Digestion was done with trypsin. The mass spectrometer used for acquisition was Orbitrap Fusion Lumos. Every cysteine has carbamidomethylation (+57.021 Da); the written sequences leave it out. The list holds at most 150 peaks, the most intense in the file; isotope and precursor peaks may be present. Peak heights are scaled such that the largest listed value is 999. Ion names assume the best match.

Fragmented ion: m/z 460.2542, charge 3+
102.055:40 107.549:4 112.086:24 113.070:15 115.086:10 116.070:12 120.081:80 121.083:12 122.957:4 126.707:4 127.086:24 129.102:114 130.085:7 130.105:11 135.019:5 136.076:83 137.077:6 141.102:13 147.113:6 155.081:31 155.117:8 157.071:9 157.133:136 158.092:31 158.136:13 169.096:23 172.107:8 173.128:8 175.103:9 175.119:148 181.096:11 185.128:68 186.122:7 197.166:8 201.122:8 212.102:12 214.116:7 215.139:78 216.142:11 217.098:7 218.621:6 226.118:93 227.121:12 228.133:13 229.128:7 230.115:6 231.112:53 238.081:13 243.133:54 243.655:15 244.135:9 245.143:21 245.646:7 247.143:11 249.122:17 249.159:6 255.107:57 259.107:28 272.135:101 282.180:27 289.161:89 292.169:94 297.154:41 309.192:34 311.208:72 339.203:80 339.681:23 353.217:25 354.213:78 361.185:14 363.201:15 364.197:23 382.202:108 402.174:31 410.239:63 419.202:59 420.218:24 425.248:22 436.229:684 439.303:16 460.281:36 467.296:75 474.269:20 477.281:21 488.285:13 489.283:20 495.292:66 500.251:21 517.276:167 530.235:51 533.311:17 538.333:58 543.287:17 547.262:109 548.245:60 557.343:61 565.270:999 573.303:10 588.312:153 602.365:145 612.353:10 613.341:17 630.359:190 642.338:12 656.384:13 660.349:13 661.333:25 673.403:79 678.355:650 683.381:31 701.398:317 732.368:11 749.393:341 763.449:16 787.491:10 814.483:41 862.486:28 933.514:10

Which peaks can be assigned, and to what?
175.119 y1 | 289.161 y2 | 436.229 y3 | 218.621 y3²⁺ | 565.270 y4 | 678.355 y5 | 339.681 y5²⁺ | 749.393 y6 | 933.514 y8 | 363.201 y10³⁺ | 292.169 b2 | 517.276 b5 | 630.359 b6 | 701.398 b7 | 814.483 b8 | 158.092 y1-NH3 | 272.135 y2-NH3 | 419.202 y3-NH3 | 547.262 y4-H2O | 548.245 y4-NH3 | 660.349 y5-H2O | 661.333 y5-NH3 | 732.368 y6-NH3 | 500.251 b5-NH3 | 612.353 b6-H2O | 683.381 b7-H2O | 489.283 a5 | 602.365 a6 | 673.403 a7 | 127.086 GP-CO internal | 141.102 PA-CO internal | 155.081 GP internal | 157.133 AL-CO internal | 169.096 PA internal | 185.128 AL internal | 186.122 KG internal | 215.139 LE-CO internal | 226.118 GPA internal | 243.133 LE internal | 282.180 PAL internal | 339.203 GPAL internal | 353.217 PALA internal | 354.213 KGPA internal | 102.055 Imm-E | 112.086 Imm-R-NH3 | 120.081 Imm-F | 136.076 Imm-Y | 121.083 Imm-F 13C | 137.077 Imm-Y 13C | 158.136 AL-CO internal 13C | 216.142 LE-CO internal 13C | 227.121 GPA internal 13C | 244.135 LE internal 13C

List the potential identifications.
YKGPALALEFNR, probability 98%